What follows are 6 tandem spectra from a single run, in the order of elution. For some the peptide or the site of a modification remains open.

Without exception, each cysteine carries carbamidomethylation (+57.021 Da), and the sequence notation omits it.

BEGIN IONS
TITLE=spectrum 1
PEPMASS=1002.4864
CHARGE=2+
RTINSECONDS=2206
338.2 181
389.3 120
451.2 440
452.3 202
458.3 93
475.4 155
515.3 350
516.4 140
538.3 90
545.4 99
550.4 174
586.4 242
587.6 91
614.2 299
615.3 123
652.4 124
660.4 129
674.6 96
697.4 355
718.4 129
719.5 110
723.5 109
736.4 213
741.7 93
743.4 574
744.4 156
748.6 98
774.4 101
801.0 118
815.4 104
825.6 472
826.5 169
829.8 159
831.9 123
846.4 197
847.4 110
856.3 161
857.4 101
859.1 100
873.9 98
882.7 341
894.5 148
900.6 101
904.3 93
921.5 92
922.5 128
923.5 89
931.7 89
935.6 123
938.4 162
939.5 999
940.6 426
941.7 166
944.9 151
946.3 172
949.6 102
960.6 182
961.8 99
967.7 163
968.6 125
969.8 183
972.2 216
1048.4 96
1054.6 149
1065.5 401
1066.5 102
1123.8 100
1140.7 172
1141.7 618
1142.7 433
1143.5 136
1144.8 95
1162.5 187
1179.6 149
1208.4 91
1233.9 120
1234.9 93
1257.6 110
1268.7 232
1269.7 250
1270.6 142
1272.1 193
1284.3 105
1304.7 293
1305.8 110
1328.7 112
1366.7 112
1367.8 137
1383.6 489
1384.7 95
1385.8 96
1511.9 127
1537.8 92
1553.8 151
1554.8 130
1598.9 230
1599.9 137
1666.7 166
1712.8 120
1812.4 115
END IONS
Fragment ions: 338.2 is y2 +YR; 451.2 is y3 +L; 550.4 is y4 +V; 697.4 is y5 +F; 825.6 is y6 +Q; 939.5 is y7 +N; 1054.6 is y8 +N[Deamidated]; 1141.7 is y9 +S; 1269.7 is y10 +Q; 1383.6 is y11 +N; 1511.9 is y12 +Q; 1598.9 is y13 +S; 1712.8 is y14 +N; 1065.5 is b9; 1179.6 is b10 +N; 1553.8 is b13 +QFV; 1666.7 is b14 +L; 921.5 is y7-H2O; 1366.7 is y11-NH3; 389.3 is b3-NH3; 475.4 is b4-H2O; 718.4 is b6-NH3; 846.4 is b7-NH3; 1048.4 is b9-NH3; 1162.5 is b10-NH3; 922.5 is y7-NH3 or a8; 826.5 is y6 M+1; 847.4 is b7-NH3 M+1; 940.6 is y7 M+1; 1066.5 is b9 M+1; 1142.7 is y9 M+1; 1270.6 is y10 M+1; 1384.7 is y11 M+1; 1554.8 is b13 M+1; 1599.9 is y13 M+1
Assignment: KYNSQNQSN[Deamidated]NQFVLYR (0.80); else KYNSQN[Deamidated]QSNNQFVLYR (0.15)
Positional isomers that this scan does not fully resolve.

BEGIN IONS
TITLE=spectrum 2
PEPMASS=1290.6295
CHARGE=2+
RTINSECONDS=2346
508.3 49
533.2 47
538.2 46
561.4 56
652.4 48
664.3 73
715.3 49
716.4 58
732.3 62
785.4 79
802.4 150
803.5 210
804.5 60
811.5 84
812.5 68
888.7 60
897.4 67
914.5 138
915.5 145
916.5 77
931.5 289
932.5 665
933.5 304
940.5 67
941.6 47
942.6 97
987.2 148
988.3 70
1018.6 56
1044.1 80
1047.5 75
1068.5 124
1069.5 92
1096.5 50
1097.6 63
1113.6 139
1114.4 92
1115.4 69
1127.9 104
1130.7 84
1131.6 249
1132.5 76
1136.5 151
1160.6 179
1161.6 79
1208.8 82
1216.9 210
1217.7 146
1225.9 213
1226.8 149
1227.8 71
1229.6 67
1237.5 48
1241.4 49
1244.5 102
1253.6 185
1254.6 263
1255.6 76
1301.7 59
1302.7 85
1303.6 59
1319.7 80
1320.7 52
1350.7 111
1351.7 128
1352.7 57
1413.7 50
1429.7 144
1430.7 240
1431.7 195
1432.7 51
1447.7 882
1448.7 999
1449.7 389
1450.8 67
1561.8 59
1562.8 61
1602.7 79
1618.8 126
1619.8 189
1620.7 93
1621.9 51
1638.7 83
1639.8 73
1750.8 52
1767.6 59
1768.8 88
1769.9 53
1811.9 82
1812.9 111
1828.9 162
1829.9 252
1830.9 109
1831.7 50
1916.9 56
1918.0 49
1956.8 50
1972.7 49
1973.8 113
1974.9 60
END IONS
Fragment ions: 533.2 is y5; 664.3 is y6 +M; 811.5 is y7 +F; 940.5 is y8 +E; 1068.5 is y9 +K; 1253.6 is y11 +GK; 1350.7 is y12 +P; 1447.7 is y13 +P; 1619.8 is y15 +GN[Deamidated]; 1829.9 is y17 +PL; 915.5 is y17++; 1916.9 is y18 +S; 1973.8 is y19 +G; 1044.1 is y20++ +L; 1136.5 is y22++ +GQ; 1229.6 is b12; 1768.8 is b17; 1131.6 is b21++; 1429.7 is y13-H2O; 1430.7 is y13-NH3; 1602.7 is y15-NH3; 1811.9 is y17-H2O; 1812.9 is y17-NH3; 732.3 is b7-H2O; 942.6 is b9-H2O; 1750.8 is b17-H2O; 932.5 is a9; 941.6 is y8 M+1; 1069.5 is y9 M+1; 1431.7 is y13-NH3 M+1; 1448.7 is y13 M+1; 1620.7 is y15 M+1; 1769.9 is b17 M+1; 1830.9 is y17 M+1; 1918.0 is y18 M+1; 1974.9 is y19 M+1
Assignment: FCGQLGSPLGN[Deamidated]PPGKKEFMSQGNK picked at isotope +1 (0.90)

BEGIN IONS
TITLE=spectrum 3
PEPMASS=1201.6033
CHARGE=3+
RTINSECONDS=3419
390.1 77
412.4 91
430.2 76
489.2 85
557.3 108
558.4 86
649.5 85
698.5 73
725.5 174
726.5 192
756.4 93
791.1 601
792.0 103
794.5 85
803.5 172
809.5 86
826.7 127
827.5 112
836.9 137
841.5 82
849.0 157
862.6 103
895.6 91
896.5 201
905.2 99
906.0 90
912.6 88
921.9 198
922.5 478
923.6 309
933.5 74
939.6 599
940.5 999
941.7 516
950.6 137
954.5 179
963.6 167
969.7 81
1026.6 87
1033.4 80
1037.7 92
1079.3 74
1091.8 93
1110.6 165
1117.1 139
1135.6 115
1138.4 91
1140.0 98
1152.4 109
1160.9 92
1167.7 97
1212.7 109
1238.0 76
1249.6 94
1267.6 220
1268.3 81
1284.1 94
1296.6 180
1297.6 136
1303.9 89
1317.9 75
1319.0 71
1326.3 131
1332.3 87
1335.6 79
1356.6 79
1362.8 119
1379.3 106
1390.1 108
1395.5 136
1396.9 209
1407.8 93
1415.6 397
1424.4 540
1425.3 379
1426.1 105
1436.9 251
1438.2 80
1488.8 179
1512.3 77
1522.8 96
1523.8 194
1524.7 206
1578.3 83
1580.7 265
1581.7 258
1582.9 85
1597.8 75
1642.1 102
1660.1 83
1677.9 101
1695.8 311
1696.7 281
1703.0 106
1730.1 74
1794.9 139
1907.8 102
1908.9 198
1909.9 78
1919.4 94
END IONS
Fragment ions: 390.1 is y3 +NEK; 489.2 is y4 +V; 803.5 is y8; 1110.6 is y10 +FC; 1296.6 is y12 +DA; 1395.5 is y13 +V; 698.5 is y13++; 1580.7 is y15 +GK; 791.1 is y15++; 905.2 is y17++ +LN[Deamidated]; 1160.9 is y21++; 1424.4 is y26++; 1703.0 is y32++; 557.3 is b6; 756.4 is b8 +AK; 1794.9 is b17; 1238.0 is b24-H2O++; 954.5 is y18++ or b18++; 1523.8 is y28++ or y14; 1695.8 is y16 or b16; 1297.6 is y12 M+1; 1581.7 is y15 M+1
Assignment: VVGGEDAKPGQFPWQVVLN[Deamidated]GKVDAFCGGSIVNEK (0.80); else none of these (0.20)

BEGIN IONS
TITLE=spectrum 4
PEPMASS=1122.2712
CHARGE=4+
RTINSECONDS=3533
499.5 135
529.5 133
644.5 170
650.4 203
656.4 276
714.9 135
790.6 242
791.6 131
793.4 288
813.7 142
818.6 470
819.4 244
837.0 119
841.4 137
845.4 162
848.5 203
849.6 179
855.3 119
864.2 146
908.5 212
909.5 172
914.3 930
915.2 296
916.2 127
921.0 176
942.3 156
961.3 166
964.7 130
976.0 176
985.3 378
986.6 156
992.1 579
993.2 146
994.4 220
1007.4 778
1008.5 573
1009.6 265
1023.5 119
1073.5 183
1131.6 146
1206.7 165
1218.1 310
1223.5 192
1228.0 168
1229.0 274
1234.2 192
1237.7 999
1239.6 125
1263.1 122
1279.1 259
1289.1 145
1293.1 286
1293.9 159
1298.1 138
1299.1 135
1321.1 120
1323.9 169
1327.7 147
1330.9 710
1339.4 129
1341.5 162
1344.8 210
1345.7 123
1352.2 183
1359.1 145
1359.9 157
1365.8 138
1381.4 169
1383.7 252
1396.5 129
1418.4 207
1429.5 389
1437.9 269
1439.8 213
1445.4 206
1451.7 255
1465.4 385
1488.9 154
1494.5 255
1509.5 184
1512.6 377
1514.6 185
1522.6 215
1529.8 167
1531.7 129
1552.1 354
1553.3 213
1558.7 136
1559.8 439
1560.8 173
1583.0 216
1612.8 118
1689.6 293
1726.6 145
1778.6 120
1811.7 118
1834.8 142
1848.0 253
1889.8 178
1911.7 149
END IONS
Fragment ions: 656.4 is y6; 793.4 is y7 +H; 908.5 is y8 +D; 1223.5 is y11 +LTT; 1383.7 is y12 +C; 1512.6 is y13 +E; 1726.6 is y15 +N[Deamidated]V; 1131.6 is y20++; 1237.7 is y22++ +PD; 1330.9 is y23++ +W; 1396.5 is y24++ +M; 1834.8 is y32++; 818.6 is b7; 1344.8 is b12; 1558.7 is b14 +TL; 848.5 is b15++ +H; 914.3 is b16++ +M; 1007.4 is b17++ +W; 1552.1 is b27++; 1327.7 is b12-NH3; 1429.5 is b25-H2O++; 819.4 is b7 M+1; 1345.7 is b12 M+1
Assignment: RDTANLFPQTSLTLHMWPDTEGTFN[Deamidated]VECLTTDHYTGGMK (0.75); else none of these (0.25)

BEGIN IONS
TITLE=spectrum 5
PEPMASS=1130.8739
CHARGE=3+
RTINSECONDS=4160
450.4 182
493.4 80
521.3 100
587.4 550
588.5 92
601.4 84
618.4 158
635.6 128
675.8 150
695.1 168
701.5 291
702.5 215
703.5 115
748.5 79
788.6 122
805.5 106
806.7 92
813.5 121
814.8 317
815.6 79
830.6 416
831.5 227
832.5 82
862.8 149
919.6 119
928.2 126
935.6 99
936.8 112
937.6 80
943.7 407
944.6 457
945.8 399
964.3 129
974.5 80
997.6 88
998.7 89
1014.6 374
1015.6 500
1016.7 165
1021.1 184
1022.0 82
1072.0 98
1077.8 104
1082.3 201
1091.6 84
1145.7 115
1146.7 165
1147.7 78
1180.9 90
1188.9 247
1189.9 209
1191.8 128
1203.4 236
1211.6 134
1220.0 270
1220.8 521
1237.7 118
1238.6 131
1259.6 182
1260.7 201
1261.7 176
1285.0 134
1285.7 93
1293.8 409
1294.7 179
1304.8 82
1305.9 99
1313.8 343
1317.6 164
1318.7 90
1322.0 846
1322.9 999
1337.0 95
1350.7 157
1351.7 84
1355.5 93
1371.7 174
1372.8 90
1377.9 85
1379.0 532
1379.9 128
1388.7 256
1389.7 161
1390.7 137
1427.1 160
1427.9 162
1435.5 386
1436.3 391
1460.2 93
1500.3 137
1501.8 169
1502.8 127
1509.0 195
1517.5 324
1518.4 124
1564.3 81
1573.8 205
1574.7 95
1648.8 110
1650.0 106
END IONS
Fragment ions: 450.4 is y4; 587.4 is y5 +H; 701.5 is y6 +N; 830.6 is y7 +E; 943.7 is y8 +L; 1014.6 is y9 +A; 1145.7 is y10 +M; 1259.6 is y11 +N; 1388.7 is y12 +E; 695.1 is y12++; 1501.8 is y13 +L; 1648.8 is y14 +F; 964.3 is y16++ +YN[Deamidated]; 1021.1 is y17++ +N; 1077.8 is y18++ +L; 1191.8 is y20++ +NN; 1293.8 is y22++ +FG; 1322.0 is y23++ +G; 1379.0 is y24++ +L; 1435.5 is y25++ +N; 1517.5 is y26++ +Y; 521.3 is b4; 748.5 is b6 +NL; 805.5 is b7 +G; 1237.7 is b11; 1350.7 is b12 +L; 814.8 is b14++ +NY; 813.5 is y7-NH3; 997.6 is y9-NH3; 1371.7 is y12-NH3; 618.4 is b5-NH3; 935.6 is b8-NH3; 493.4 is a4; 588.5 is y5 M+1; 831.5 is y7 M+1; 1351.7 is b12 M+1; 1372.8 is y12-NH3 M+1; 1389.7 is y12 M+1; 1502.8 is y13 M+1
Assignment: FPLYNLGFGNNLNYN[Deamidated]FLENMALENHGFAR (0.45); else FPLYNLGFGNNLN[Deamidated]YNFLENMALENHGFAR (0.20); else FPLYNLGFGNNLNYNFLEN[Deamidated]MALENHGFAR (0.15); else FPLYNLGFGNNLNYNFLENMALEN[Deamidated]HGFAR (0.10)
Positional isomers that this scan does not fully resolve.

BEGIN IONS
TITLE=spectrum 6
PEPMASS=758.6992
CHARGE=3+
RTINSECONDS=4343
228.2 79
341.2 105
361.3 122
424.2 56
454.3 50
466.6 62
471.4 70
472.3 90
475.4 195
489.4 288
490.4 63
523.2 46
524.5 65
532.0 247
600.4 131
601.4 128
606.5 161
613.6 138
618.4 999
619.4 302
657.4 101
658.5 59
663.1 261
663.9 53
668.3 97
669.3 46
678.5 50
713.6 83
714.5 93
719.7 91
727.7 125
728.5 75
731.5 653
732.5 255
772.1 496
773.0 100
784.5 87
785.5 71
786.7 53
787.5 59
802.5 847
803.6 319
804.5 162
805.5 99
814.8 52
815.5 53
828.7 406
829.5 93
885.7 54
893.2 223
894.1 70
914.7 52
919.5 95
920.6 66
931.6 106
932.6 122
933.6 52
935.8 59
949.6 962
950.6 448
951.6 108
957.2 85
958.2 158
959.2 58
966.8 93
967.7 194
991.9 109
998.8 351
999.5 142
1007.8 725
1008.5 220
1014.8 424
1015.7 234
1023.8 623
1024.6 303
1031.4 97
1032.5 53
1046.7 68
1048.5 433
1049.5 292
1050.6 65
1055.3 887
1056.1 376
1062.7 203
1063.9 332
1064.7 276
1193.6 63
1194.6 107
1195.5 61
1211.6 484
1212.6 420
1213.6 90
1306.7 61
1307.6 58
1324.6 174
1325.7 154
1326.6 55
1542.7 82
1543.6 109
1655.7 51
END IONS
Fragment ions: 361.3 is y3 +TIK; 489.4 is y4 +Q; 618.4 is y5 +E; 731.5 is y6 +I; 802.5 is y7 +A; 949.6 is y8 +M[Oxidation]; 475.4 is y8++; 1062.7 is y9 +I; 532.0 is y9++; 613.6 is y10++ +Y; 967.7 is y16++; 1023.8 is y17++ +L; 228.2 is b2 +VQ; 341.2 is b3 +L; 1543.6 is b13; 772.1 is b13++; 828.7 is b14++ +I; 1007.8 is b17++ +EQT; 471.4 is y4-H2O; 472.3 is y4-NH3; 600.4 is y5-H2O; 713.6 is y6-H2O; 714.5 is y6-NH3; 784.5 is y7-H2O; 931.6 is y8-H2O; 932.6 is y8-NH3; 787.5 is b7-H2O; 1031.4 is b9-H2O; 1194.6 is b10-H2O; 490.4 is y4 M+1; 619.4 is y5 M+1; 732.5 is y6 M+1; 803.6 is y7 M+1; 933.6 is y8-NH3 M+1; 950.6 is y8 M+1
Assignment: VQLSN[Deamidated]DFDEYIM[Oxidation]AIEQTIK (0.70); else none of these (0.30)

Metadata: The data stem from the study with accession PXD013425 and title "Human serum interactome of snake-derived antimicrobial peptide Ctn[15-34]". The sample was sourced from Homo sapiens. The peptides come from proteins digested with trypsin. Mass spectrometer LTQ Orbitrap Velos, fragmentation CID. Fragment m/z values are accurate only to about 0.5.